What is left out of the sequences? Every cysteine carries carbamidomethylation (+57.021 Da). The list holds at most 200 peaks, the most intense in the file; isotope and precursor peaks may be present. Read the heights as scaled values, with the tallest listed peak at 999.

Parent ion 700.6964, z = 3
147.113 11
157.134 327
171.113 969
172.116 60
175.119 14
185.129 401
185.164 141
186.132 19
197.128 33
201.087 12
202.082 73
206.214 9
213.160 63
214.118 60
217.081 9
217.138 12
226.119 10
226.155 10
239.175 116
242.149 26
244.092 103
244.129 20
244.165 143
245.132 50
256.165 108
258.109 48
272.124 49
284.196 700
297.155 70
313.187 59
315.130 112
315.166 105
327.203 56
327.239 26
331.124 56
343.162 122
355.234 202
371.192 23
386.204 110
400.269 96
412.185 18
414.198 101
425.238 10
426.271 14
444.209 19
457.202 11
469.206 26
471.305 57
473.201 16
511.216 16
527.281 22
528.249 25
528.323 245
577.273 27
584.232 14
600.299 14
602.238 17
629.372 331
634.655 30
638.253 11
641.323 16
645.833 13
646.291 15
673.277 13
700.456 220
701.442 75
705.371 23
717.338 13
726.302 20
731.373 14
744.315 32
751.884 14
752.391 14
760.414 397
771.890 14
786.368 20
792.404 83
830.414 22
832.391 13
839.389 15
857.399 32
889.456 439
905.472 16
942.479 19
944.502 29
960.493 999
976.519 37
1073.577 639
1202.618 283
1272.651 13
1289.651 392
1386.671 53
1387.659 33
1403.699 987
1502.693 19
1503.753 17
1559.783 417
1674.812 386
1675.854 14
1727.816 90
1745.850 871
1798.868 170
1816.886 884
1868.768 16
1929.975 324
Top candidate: AVIAADGVNSEIAEMTGARPK
Estimated confidence: 0.99
Modified residues: none
Matched intensity: 86%
Bond coverage: 19 of 20
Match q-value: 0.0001
Protein's organism: Nitrososphaera viennensis
Neutral mass: 2099.067 Da
Order not fixed by the main ion series: A1-V2
Peak labels:
y9	960.49
y13	1403.70
b2	171.11
y18	1816.89
y17	1745.85
b3	284.20
y10	1073.58
y8	889.46
y15	1559.78
internal-IA	185.13
y7	760.41
y12	1289.65
y16	1674.81
y6	629.37
internal-IA-CO	157.13
y19	1929.98
y11	1202.62
y5	528.32
b4	355.23
y18-H2O	1798.87
y2	244.17
internal-VI-CO	185.16
internal-ADGV	343.16
internal-AADG	315.13
internal-IAA	256.17
internal-ADG	244.09
y3	400.27
internal-NS	202.08
internal-VI	213.16
internal-VN	214.12
b2 M+1	172.12
y4	471.31
internal-NSE	331.12
y13-NH3	1386.67
internal-DGV	272.12
internal-AAD	258.11
a4	327.24
internal-IAAD	371.19
y9-H2O	942.48
internal-IA M+1	186.13
internal-NSEI	444.21
y14++ M+1	752.39
y14++	751.88
y15-NH3++	771.89
b5	426.27
internal-AE	201.09
y1	147.11
y2-H2O	226.16
internal-SE	217.08

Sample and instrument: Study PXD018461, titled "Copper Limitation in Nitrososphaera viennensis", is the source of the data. The specimen is from Nitrososphaera viennensis EN76. The digestion used trypsin. Data were collected on Q Exactive Plus. Where isotope peaks gave a fragment's charge, it was converted to its singly charged m/z.